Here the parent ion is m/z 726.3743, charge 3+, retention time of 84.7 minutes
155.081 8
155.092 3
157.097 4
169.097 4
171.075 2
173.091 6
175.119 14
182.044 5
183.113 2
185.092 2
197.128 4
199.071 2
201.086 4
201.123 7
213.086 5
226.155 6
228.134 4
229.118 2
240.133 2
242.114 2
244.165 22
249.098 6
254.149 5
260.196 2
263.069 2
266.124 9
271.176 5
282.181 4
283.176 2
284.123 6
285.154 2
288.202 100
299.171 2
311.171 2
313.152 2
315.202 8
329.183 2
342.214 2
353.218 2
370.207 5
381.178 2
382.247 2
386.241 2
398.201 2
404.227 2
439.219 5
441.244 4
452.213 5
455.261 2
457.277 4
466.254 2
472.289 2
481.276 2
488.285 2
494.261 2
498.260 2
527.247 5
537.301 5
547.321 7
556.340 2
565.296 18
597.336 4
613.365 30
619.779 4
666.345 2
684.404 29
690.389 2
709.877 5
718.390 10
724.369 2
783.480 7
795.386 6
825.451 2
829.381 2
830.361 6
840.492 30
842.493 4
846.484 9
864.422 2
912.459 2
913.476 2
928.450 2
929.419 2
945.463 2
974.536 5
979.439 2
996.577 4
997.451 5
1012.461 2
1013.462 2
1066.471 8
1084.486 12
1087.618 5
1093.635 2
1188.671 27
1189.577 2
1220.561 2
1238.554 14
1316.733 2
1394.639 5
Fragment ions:
244.165	y2
315.202	y3
386.241	y4
457.277	y5
556.340	y6
613.365	y7
684.404	y8
840.492	y10
996.577	y12
1093.635	y13
547.321	y13^2
169.097	b2
284.123	b3
381.178	b4
452.213	b5
565.296	b6
666.345	b7
795.386	b8
997.451	b10
1084.486	b11
1238.554	b13
1394.639	b15
226.155	y2-H2O
979.439	b10-H2O
1066.471	b11-H2O
537.301	a6
228.134	GVA internal
240.133	AAP internal
242.114	SPG internal
254.149	PGV internal
282.181	PAI internal
285.154	GVAG internal
299.171	AGVA internal
311.171	PGVG internal
481.276	PGVGVA internal
494.261	PDPAI internal
Candidate: APDPAITESDSPGVGVAGVAAAPK, probability 98%
Calculated monoisotopic mass: 2176.1012 Da
Matched intensity: 43%
Bonds covered: 20 of 23
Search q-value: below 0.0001
Protein match: Tyrosine-protein kinase ABL2 (Abl2, Q4JIM5)
Protein positions: 866-889
Stretches of unproven order: A1-P2, S9-D10, P23-K24

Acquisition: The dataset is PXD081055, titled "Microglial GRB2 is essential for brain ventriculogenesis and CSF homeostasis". Sample source (organism): Mus musculus. Conditions of this sample: material: whole brain; genotype: wild type (Grb2 fl/fl control). Protease for the digest: trypsin. Run on Q Exactive Plus, fragmented with HCD.